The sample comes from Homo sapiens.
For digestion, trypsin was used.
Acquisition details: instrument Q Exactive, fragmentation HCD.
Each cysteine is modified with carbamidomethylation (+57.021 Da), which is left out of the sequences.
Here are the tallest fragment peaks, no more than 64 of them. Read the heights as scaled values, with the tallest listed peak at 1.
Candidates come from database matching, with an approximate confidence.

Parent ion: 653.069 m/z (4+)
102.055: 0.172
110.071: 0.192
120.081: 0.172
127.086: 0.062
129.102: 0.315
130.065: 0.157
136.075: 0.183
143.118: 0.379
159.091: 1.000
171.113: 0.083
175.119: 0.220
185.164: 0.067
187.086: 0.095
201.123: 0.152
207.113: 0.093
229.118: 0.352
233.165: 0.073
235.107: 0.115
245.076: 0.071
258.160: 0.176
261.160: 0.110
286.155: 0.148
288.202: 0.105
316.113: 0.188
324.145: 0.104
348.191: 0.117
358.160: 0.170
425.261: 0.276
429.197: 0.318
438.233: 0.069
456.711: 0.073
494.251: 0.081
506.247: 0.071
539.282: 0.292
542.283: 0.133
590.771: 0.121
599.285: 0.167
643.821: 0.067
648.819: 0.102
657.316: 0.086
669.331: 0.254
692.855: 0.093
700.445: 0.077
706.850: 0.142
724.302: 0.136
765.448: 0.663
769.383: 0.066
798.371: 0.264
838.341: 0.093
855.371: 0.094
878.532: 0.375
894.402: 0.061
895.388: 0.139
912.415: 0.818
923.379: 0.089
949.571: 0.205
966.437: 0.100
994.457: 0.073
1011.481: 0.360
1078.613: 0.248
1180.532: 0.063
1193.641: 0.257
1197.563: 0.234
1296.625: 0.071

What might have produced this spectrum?
GIWHN[Deamidated]DNKSFLVWVNEEDHLR [90%] or GIWHNDN[Deamidated]KSFLVWVNEEDHLR [5%]

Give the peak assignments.
imm(E) = 102.055, imm(H) = 110.071, imm(F) = 120.081, a2 = 143.118, imm(W) = 159.091, b2 = 171.113, y1 = 175.119, int SF-CO = 207.113, int FL-CO = 233.165, int SF = 235.107, int ED = 245.076, int VW-CO = 258.160, int FL = 261.160, int VW = 286.155, y2 = 288.202, int WH = 324.145, int SFL = 348.191, y3 = 425.261, y7²⁺ = 456.711, b4 = 494.251, y8²⁺ = 506.247, y9-NH3²⁺ = 590.771, y9²⁺ = 599.285, y10²⁺ = 648.819, b11²⁺ = 657.316, y5 = 669.331, b12²⁺ = 706.850, b6 = 724.302, y6 = 798.371, b7 = 838.341, y7-H2O = 894.402, y7-NH3 = 895.388, y7 = 912.415, b8 = 966.437, y8-NH3 = 994.457, y8 = 1011.481, y9-NH3 = 1180.532, y9 = 1197.563, y10 = 1296.625

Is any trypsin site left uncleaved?
n = 1; after K8.